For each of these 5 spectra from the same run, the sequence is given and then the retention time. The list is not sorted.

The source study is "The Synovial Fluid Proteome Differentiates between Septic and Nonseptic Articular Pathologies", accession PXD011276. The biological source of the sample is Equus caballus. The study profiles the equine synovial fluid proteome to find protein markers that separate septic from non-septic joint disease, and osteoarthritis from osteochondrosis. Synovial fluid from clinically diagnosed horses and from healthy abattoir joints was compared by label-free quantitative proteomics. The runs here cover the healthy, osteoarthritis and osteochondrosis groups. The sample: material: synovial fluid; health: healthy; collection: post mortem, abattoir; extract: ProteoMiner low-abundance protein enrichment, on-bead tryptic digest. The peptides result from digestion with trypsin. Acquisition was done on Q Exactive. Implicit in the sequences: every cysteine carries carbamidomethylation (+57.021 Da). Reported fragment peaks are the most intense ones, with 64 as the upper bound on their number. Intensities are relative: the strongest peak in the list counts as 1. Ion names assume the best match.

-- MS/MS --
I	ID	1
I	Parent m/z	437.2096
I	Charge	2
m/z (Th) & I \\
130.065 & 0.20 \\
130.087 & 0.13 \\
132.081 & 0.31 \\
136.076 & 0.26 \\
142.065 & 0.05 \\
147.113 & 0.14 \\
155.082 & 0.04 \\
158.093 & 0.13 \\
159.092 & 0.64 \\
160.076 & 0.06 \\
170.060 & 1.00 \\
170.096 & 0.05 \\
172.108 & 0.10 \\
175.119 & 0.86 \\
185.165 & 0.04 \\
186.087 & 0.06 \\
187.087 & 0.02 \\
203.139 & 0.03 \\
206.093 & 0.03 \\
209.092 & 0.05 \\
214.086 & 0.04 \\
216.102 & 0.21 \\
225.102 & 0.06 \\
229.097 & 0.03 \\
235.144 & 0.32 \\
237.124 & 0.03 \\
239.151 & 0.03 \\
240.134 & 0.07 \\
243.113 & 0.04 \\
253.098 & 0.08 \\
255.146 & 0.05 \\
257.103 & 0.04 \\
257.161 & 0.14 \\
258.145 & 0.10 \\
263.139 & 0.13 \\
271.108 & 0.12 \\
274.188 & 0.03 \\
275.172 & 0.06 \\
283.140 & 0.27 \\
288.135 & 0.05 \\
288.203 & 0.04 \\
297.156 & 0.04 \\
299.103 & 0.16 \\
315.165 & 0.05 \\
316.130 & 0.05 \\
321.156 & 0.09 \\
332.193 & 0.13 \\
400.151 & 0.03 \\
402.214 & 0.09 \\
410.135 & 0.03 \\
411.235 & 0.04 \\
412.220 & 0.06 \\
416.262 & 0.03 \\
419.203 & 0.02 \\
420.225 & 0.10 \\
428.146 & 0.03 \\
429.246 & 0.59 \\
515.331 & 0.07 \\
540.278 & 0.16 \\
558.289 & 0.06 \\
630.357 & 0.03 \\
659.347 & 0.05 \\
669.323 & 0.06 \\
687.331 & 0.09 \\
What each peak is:
147.11: y1
275.17: y2
332.19: y3
429.25: y4
558.29: y5
687.33: y6
316.13: b2
130.09: y1-NH3
257.16: y2-H2O
258.15: y2-NH3
315.17: y3-NH3
411.24: y4-H2O
412.22: y4-NH3
540.28: y5-H2O
669.32: y6-H2O
288.14: a2
283.14: PGQ internal
159.09: imm W
Peptide call: WEEPGQK
Est. probability: 99%
Recorded at 20.9 min

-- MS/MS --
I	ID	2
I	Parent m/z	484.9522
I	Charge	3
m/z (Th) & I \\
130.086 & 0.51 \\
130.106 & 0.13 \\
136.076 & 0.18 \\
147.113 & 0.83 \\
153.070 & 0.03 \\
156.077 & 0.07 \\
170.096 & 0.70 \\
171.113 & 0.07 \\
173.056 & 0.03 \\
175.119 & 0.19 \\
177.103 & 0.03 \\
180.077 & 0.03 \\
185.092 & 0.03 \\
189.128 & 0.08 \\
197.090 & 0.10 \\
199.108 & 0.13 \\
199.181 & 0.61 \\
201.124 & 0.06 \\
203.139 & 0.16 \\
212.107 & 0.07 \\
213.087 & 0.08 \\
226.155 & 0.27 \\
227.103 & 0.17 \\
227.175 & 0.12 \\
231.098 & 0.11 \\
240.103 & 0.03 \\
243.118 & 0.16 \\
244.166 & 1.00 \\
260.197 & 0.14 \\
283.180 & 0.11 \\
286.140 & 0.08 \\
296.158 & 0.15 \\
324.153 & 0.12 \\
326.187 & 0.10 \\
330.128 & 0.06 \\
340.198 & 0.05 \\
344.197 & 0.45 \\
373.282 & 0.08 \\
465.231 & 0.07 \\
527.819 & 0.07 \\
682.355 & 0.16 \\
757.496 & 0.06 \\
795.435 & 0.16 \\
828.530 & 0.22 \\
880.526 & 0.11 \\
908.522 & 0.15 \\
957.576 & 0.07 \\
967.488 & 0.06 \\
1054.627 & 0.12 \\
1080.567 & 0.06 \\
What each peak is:
147.11: y1
260.20: y2
373.28: y3
757.50: y6
828.53: y7
957.58: y8
1054.63: y9
527.82: y9++
227.18: b2
1080.57: b10
130.09: y1-NH3
199.18: a2
286.14: LGD internal
682.36: PEALRD internal
Peptide call: ILGDPEALRDLLK
Est. probability: 99%
Recorded at 52.7 min

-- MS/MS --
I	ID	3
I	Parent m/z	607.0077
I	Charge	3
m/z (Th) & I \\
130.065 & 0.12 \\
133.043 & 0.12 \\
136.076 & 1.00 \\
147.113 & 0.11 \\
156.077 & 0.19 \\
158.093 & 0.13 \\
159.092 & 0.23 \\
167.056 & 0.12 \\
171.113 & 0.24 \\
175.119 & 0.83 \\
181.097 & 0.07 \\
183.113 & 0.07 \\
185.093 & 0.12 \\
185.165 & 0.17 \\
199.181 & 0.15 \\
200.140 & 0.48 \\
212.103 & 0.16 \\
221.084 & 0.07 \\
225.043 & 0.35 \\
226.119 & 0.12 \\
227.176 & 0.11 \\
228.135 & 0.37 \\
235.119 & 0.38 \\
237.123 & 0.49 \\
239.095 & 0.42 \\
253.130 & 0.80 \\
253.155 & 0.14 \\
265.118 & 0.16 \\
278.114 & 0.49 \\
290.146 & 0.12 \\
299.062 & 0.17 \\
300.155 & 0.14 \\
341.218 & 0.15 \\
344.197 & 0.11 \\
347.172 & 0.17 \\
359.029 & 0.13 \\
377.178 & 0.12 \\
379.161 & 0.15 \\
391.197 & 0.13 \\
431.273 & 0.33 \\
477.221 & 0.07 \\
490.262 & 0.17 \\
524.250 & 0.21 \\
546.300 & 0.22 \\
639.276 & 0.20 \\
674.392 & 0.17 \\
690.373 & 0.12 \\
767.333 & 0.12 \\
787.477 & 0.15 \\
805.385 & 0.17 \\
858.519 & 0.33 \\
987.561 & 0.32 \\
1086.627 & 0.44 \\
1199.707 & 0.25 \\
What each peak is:
175.12: y1
431.27: y3
546.30: y4
674.39: y5
787.48: y6
858.52: y7
987.56: y8
1086.63: y9
1199.71: y10
158.09: y1-NH3
212.10: b3-H2O
300.16: VEA internal
341.22: NII internal
379.16: TYN internal
391.20: YNI internal
136.08: imm Y
Peptide call: GATYNIIVEALKDQKR
Est. probability: 99%
Recorded at 42.3 min

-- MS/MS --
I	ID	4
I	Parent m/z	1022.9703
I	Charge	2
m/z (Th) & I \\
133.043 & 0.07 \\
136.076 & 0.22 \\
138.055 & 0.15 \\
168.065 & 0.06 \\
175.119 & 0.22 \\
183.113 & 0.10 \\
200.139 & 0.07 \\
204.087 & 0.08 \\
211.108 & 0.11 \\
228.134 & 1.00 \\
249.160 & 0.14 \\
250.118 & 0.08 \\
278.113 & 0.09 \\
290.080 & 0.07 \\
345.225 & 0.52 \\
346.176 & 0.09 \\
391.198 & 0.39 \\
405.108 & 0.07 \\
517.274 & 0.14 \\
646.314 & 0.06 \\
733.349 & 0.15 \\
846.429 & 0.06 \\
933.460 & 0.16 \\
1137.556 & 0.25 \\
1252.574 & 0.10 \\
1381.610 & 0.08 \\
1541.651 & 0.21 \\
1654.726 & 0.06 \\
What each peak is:
175.12: y1
345.23: y3
517.27: y5
646.31: y6
733.35: y7
846.43: y8
933.46: y9
1137.56: y11
1252.57: y12
1381.61: y13
1541.65: y14
1654.73: y15
228.13: b2
391.20: b3
211.11: b2-NH3
200.14: a2
250.12: NY-CO internal
278.11: NY internal
290.08: CE internal
405.11: CED internal
133.04: imm C(cam)
136.08: imm Y
Peptide call: LNYICEDGFSLSEGDGIR
Est. probability: 99%
Recorded at 52.7 min

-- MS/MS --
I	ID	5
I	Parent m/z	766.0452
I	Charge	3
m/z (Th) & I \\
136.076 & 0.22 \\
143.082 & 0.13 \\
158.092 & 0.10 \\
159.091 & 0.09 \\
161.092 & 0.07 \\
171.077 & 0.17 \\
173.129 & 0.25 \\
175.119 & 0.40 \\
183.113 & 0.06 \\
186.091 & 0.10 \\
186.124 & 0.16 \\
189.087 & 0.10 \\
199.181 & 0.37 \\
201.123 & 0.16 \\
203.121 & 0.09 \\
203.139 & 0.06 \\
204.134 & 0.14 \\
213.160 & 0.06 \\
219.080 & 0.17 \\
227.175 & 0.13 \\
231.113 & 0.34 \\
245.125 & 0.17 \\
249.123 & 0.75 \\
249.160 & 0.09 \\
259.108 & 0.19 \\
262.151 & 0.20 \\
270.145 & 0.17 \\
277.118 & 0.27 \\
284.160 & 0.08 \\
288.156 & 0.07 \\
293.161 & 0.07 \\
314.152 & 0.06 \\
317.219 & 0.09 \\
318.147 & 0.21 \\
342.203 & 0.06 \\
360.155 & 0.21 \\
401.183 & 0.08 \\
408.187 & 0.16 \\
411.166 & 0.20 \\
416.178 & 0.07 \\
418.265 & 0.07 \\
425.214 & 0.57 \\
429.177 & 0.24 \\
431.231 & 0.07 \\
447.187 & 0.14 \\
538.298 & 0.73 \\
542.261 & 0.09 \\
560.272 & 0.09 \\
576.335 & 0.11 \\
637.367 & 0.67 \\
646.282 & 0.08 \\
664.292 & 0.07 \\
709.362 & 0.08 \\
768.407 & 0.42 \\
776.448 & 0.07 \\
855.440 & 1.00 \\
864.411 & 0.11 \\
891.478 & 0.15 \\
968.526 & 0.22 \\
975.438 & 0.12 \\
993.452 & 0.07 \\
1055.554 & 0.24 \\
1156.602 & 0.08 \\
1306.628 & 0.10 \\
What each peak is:
175.12: y1
262.15: y2
425.21: y3
538.30: y4
637.37: y5
768.41: y6
855.44: y7
968.53: y8
1055.55: y9
1156.60: y10
277.12: b2
993.45: b9
158.09: y1-NH3
245.13: y2-NH3
408.19: y3-NH3
259.11: b2-H2O
360.16: b3-H2O
447.19: b4-H2O
560.27: b5-H2O
975.44: b9-H2O
249.12: a2
161.09: TS-CO internal
171.08: TS-H2O internal
173.13: SL-CO internal
183.11: SL-H2O internal
186.12: GK internal
189.09: TS internal
201.12: SL internal
213.16: VL internal
219.08: SM internal
270.15: SLS-H2O internal
288.16: SLS internal
318.15: SMV internal
416.18: GKDD internal
431.23: LSMV internal
136.08: imm Y
Peptide call: EFTSLGKDDFTSLSMVLYSR
Est. probability: 99%
Further peaks fit a co-eluting peptide: LLDNWDSLGTTLGK (2+, m/z 766.90): y2 204.13, b2 227.18, y3 317.22, b3 342.20, y4 418.27, y6 576.34, y8 776.45, y9 891.48, y12 1306.63
Recorded at 60.4 min